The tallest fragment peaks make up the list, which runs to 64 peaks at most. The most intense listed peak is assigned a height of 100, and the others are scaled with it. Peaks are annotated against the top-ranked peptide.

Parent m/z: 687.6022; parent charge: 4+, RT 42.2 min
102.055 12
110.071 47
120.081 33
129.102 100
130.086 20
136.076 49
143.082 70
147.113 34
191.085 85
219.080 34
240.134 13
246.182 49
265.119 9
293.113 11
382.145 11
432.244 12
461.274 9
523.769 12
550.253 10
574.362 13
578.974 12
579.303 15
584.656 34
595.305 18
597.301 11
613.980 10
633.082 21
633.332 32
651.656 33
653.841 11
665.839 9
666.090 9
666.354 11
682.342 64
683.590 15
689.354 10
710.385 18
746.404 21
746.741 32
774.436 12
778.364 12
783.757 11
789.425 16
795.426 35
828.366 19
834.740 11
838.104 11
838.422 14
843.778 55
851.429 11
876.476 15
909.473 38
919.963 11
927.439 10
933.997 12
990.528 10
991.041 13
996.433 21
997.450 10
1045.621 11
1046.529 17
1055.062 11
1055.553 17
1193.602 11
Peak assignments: 147.113 y1, 246.182 y2, 432.244 y4, 595.305 y5, 682.342 y6, 795.426 y7, 909.473 y8, 1046.529 y9, 523.769 y9++, 1193.602 y10, 597.301 y10++, 653.841 y11++, 710.385 y12++, 774.436 y13++, 876.476 y15++, 584.656 y15+++, 933.997 y16++, 990.528 y17++, 1055.062 y18++, 746.404 y19+++, 789.425 y20+++, 843.778 y21+++, 633.082 y21++++, 665.839 y22++++, 219.080 b2, 382.145 b3, 996.433 b8, 851.429 b14++, 919.963 b15++, 651.656 b16+++, 689.354 b17+++, 834.740 b21+++, 129.102 y1-H2O, 130.086 y1-NH3, 191.085 a2, 265.119 int YE-CO, 293.113 int YE, 550.253 int YEKE, 102.055 immonium E, 110.071 immonium H, 120.081 immonium F, 136.076 immonium Y, 633.332 y21++++ isotope, 666.090 y22++++ isotope, 746.741 y19+++ isotope
Leading candidate: SMYEKELDGFKIIFHNLSYGEVK - 0.99
Precursor mass error: +4.4 ppm | Share of listed intensity explained: 79% | Backbone bonds with an ion: 20 of 22 | Organism: Methanococcus maripaludis | Order not fixed by the main ion series: G9-F10, G20-E21

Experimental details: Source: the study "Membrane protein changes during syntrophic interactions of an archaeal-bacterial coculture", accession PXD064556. The study's record names Nitratidesulfovibrio vulgaris str. Hildenborough and Methanococcus maripaludis S2. Recorded for this sample: treatment: monoculture; material: whole cells; medium: CCMA medium, anaerobic, 37 °C; time: stationary phase. Proteolysis was carried out with trypsin. Run on Orbitrap Exploris 480, fragmented with HCD.